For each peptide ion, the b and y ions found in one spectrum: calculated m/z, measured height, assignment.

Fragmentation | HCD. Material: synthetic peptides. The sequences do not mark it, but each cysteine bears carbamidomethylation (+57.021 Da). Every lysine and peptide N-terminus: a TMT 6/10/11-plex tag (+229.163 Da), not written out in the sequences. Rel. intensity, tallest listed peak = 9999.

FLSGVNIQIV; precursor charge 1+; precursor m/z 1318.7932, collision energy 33
```text
118.086[200] "y1"
231.170[600] "y2"
359.229[300] "y3"
377.239[6298] "b1"
490.323[5297] "b2"
577.355[4099] "b3"
634.376[6000] "b4"
733.445[6298] "b5"
847.488[9999] "b6"
960.572[3899] "b7"
1088.630[2600] "b8"
1201.714[400] "b9"
```

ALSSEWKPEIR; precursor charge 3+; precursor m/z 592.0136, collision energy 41
```text
175.119[7099] "y1"
288.203[9999] "y2"
301.207[4099] "b1"
414.291[2199] "b2"
417.246[100] "y3"
436.282[300] "y5++"
501.323[1600] "b3"
514.298[3401] "y4"
529.321[1400] "y6++"
588.355[1300] "b4"
593.843[200] "y7++"
630.871[3798] "b7++"
637.359[300] "y8++"
679.398[200] "b8++"
680.875[800] "y9++"
717.398[3000] "b5"
737.417[900] "y10++"
743.919[2099] "b9++"
800.461[800] "b10++"
871.556[400] "y5"
903.477[1000] "b6"
1057.636[400] "y6"
1273.710[300] "y8"
1360.742[400] "y9"
```

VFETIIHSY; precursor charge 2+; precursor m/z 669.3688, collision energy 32
```text
182.081[200] "y1"
269.113[600] "y2"
329.239[700] "b1"
406.172[3501] "y3"
476.307[300] "b2"
519.256[500] "y4"
535.316[3000] "b7++"
578.832[2300] "b8++"
605.350[1200] "b3"
706.397[4299] "b4"
733.388[100] "y6"
819.481[9198] "b5"
932.565[9999] "b6"
1069.624[100] "b7"
```